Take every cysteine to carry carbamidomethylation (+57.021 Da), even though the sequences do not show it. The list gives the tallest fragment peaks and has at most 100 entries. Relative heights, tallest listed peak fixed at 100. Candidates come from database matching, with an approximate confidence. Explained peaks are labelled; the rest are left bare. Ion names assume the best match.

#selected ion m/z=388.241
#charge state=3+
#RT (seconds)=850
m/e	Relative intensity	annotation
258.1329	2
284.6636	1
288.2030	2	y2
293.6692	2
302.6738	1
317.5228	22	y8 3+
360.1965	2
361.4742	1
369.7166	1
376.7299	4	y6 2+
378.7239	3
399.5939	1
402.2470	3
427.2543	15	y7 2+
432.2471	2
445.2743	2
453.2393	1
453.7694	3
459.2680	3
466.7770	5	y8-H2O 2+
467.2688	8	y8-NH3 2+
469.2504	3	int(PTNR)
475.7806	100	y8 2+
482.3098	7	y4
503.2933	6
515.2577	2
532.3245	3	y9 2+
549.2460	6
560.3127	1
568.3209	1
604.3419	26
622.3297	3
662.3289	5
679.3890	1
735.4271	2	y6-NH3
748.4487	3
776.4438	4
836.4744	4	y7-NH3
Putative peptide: VIPTNRPPIR
ID confidence: 99%
Mods: none | Formula: C52H91N17O13 | Monoisotopic mass: 1161.6982 Da | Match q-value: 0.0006 | Measured neutral mass: 1161.701 Da | Order not fixed by the main ion series: N5-R6, I9-R10

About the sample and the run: The origin of the sample is Myxococcus xanthus DK 1622. The sample: strain: DK1622 background; material: cells. Cleaved with trypsin. Acquired on Orbitrap Exploris 480 with HCD.